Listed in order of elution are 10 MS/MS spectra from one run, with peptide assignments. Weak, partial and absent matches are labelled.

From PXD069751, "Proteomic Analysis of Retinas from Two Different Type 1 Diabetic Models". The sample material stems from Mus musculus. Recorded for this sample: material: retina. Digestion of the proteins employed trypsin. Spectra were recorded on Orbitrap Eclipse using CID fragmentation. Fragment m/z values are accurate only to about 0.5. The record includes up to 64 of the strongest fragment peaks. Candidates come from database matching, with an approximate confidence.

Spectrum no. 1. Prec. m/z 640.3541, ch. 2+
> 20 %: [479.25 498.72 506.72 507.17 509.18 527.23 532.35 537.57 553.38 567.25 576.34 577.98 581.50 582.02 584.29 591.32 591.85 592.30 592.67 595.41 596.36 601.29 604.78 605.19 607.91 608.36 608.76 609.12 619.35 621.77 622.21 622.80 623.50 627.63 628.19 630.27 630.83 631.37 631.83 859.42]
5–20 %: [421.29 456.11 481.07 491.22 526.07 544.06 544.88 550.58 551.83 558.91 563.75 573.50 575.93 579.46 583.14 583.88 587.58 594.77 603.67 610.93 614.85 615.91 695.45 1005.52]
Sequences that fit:
  ILGHGPLTSEQK (0.99)
Calculated monoisotopic mass: 1278.6932 Da
Precursor mass error: +0.3 ppm
Fragment annotation: {"631.37": "prec-H2O++", "498.72": "y9++", "592.30": "y5", "859.42": "y8", "421.29": "b4", "1005.52": "b10", "491.22": "y4"}

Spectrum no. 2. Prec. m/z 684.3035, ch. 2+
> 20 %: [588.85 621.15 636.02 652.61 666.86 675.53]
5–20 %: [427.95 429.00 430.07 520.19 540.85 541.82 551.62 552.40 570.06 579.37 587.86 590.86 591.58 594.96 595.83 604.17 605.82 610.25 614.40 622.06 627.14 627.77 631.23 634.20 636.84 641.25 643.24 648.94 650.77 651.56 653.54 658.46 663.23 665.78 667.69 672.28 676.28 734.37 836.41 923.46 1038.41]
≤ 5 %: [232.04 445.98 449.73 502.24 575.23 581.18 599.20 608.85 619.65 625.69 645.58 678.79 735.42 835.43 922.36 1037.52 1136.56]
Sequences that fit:
  QCVDSTLTEEDK (0.99)
Calculated monoisotopic mass: 1366.5922 Da
Precursor mass error: +0.2 ppm
Fragment annotation: {"675.53": "prec-H2O++", "621.15": "y5", "604.17": "y5-NH3", "622.06": "y5 M+1", "429.00": "b4-NH3", "520.19": "y4", "734.37": "y6", "634.20": "b6", "232.04": "b2", "835.43": "y7", "922.36": "y8", "1136.56": "y10", "1037.52": "y9", "502.24": "y4-H2O", "735.42": "y6 M+1"}

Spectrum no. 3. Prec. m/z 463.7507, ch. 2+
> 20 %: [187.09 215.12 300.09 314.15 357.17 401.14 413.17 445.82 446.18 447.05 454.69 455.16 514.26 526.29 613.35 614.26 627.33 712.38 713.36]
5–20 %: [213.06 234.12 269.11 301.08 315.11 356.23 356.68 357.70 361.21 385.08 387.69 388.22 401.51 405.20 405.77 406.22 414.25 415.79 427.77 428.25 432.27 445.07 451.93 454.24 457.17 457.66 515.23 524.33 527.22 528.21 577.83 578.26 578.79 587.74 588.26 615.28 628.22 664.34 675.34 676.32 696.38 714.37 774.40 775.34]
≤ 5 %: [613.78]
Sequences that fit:
  DVVVLTSGH (0.99)
Calculated monoisotopic mass: 925.4869 Da
Precursor mass error: -0.1 ppm
Fragment annotation: {"712.38": "y7", "613.35": "y6", "454.69": "prec-H2O++", "514.26": "y5", "215.12": "b2", "401.14": "y4", "413.17": "b4", "314.15": "b3", "526.29": "b5", "187.09": "a2", "627.33": "b6", "713.36": "y7 M+1", "300.09": "y3", "515.23": "y5 M+1", "356.68": "y7++", "213.06": "y2", "696.38": "b7-H2O", "406.22": "y8++", "414.25": "b4 M+1", "628.22": "b6 M+1", "527.22": "b5 M+1"}

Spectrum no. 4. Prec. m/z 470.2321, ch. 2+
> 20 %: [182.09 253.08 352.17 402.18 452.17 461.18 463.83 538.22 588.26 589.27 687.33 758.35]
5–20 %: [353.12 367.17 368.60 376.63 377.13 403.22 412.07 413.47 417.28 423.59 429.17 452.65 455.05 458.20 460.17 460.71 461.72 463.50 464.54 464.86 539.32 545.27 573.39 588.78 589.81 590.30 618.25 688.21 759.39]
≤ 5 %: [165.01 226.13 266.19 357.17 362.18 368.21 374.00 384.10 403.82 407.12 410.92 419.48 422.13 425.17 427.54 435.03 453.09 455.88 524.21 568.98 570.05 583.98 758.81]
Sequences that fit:
  VSSGAWVAY (0.98)
Calculated monoisotopic mass: 938.4498 Da
Precursor mass error: -0.1 ppm
Fragment annotation: {"588.26": "b6", "352.17": "y3", "402.18": "b5", "538.22": "y4", "758.35": "b8", "182.09": "y1", "687.33": "b7", "461.18": "prec-H2O++", "253.08": "y2", "539.32": "y4 M+1", "688.21": "b7 M+1", "403.22": "b5 M+1", "353.12": "y3 M+1", "384.10": "b5-H2O"}

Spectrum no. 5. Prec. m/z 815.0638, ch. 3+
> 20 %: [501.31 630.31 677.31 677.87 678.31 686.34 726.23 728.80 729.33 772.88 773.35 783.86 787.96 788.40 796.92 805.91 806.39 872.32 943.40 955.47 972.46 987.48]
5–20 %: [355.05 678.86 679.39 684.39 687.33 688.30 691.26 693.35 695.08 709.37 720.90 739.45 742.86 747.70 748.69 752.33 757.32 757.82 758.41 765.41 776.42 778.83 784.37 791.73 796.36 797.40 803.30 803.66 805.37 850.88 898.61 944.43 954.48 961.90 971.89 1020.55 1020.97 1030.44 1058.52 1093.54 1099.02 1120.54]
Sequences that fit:
  STSQGAQTSLHCALAEDLEPLSGK (0.90)
Calculated monoisotopic mass: 2442.1697 Da
Precursor mass error: -0.0 ppm
Fragment annotation: {"987.48": "y9", "943.40": "b10-H2O", "728.80": "b15++", "501.31": "y5", "630.31": "y6", "1058.52": "y10", "693.35": "b14++", "971.89": "b19++", "850.88": "b17++", "1120.54": "b22++", "944.43": "b10-H2O M+1", "1020.55": "y20++ or b20++"}

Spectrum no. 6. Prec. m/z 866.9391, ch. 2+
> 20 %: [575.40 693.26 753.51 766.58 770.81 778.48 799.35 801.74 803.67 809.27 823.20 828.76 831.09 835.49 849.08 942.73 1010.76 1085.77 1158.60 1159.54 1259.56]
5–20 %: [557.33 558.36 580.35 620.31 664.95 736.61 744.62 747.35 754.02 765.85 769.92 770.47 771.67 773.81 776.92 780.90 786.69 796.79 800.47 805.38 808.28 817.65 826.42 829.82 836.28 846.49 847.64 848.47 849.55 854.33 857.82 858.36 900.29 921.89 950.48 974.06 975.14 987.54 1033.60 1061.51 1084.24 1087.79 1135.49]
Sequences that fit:
  FLNVTPNVEVNVECR (0.99)
Calculated monoisotopic mass: 1731.8614 Da
Precursor mass error: +1.3 ppm
Fragment annotation: {"1158.60": "y10", "1259.56": "y11", "1159.54": "y10 M+1", "575.40": "b5", "557.33": "b5-H2O", "620.31": "y5", "1061.51": "y9"}

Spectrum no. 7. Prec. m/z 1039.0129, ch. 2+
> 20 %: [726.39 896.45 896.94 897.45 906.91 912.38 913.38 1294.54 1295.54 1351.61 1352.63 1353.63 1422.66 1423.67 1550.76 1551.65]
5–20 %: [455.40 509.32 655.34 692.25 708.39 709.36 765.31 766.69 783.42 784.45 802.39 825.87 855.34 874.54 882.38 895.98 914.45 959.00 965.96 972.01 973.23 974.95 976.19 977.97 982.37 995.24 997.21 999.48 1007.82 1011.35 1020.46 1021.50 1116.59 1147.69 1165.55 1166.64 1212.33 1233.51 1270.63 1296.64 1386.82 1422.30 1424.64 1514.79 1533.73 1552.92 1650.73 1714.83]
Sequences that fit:
  AGSVLVQAGPWVGYEQANCK (0.99)
Calculated monoisotopic mass: 2076.0099 Da
Precursor mass error: +0.7 ppm
Fragment annotation: {"1351.61": "y12", "912.38": "y8", "1294.54": "y11", "1295.54": "y11 M+1", "913.38": "y8 M+1", "1550.76": "y14", "1422.66": "y13", "726.39": "b8", "1165.55": "b12", "783.42": "b9", "708.39": "b8-H2O", "692.25": "y6", "882.38": "y16++", "1514.79": "b15", "1011.35": "y9", "509.32": "b6-H2O", "855.34": "y7", "1147.69": "b12-H2O", "784.45": "b9 M+1", "765.31": "b9-H2O", "655.34": "b7", "825.87": "y15++", "974.95": "y18++"}

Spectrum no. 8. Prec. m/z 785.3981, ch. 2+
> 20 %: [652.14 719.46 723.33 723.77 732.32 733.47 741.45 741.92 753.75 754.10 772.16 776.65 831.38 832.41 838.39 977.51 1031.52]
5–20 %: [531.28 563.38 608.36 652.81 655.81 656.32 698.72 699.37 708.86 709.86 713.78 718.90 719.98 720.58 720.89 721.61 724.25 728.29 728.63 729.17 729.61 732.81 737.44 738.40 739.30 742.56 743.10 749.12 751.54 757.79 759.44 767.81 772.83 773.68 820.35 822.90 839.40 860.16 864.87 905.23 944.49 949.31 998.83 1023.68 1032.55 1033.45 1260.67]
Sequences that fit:
  YFDLSLVNSNLER (0.85)
Calculated monoisotopic mass: 1568.7835 Da
Precursor mass error: -1.2 ppm
Fragment annotation: {"776.65": "prec-H2O++", "732.32": "y6", "831.38": "y7", "1031.52": "y9", "838.39": "b7", "832.41": "y7 M+1", "1032.55": "y9 M+1", "944.49": "y8", "820.35": "b7-H2O", "531.28": "y4", "839.40": "b7 M+1", "608.36": "b5-H2O"}

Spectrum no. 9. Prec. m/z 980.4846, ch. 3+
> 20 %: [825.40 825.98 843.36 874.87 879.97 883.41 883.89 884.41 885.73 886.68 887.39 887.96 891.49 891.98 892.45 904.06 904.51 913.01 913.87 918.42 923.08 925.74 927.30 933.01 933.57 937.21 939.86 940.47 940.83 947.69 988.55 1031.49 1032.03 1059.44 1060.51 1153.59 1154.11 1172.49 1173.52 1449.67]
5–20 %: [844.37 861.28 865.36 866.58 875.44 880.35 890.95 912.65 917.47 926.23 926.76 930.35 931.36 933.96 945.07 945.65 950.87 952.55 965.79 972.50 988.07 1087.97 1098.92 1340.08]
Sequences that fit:
  GSMNNEMLSPEVGPVRDPLADGVEVLGR picked at isotope +1 (0.75)
Fragment annotation: {"1032.03": "y20++", "1172.49": "b11-H2O", "825.40": "y16++", "1153.59": "y22++", "939.86": "y18++", "988.07": "y19++"}

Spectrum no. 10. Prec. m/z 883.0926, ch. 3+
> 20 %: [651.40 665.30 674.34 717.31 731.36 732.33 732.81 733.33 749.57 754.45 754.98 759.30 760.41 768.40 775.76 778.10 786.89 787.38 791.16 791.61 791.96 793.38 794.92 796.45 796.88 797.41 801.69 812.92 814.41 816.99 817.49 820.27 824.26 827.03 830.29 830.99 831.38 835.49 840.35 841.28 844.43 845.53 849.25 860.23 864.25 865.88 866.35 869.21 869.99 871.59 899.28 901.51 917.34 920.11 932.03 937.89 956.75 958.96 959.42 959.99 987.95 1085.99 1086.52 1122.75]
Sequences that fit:
  ITGTNAEVMPAQWEFQIGPCEGIR (0.85)
Calculated monoisotopic mass: 2646.2570 Da
Precursor mass error: -0.4 ppm
Fragment annotation: {"731.36": "y7", "959.42": "b17++", "844.43": "y8", "866.35": "y15++", "674.34": "y6", "987.95": "b18++", "817.49": "y14++", "845.53": "y8 M+1"}